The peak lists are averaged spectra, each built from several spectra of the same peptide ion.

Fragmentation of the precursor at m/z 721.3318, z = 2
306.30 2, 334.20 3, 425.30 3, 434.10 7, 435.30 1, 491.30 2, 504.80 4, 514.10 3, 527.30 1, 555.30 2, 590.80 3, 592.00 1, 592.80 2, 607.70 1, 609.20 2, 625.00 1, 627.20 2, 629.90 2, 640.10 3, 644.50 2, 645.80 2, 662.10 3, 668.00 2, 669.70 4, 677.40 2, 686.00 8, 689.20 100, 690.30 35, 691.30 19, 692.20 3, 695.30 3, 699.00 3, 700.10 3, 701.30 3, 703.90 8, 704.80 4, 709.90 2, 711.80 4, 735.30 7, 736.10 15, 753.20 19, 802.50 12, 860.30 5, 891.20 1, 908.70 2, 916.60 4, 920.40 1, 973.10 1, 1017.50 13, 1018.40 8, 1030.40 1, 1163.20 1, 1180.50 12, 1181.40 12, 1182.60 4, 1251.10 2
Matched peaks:
m/z 434.10: y4+
m/z 689.20: y7+
m/z 802.50: y8+
m/z 1017.50: y10+
m/z 1180.50: y11+
m/z 590.80: y11++
m/z 425.30: b3+
m/z 640.10: b5+
m/z 753.20: b6+
m/z 735.30: b6-H2O+
m/z 736.10: b6-NH3+
m/z 435.30: y4+ isotope
m/z 690.30: y7+ isotope
m/z 1018.40: y10+ isotope
Top hit: TC(cam)YTNLPSAGAMR - 99%
Explained intensity: 63%
From protein: Putative xanthine dehydrogenase molybdenum-binding subunit XdhA (xdhA, Q46799)
Position in protein: 338-350
Taxon: Escherichia coli
Residues the ladder does not order: T1-C2, T4-N5, P7-A9, G10-R13

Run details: Sample organism: Escherichia coli. Fragmentation | CID. MS2 resolution: low (0.5 m/z tolerance).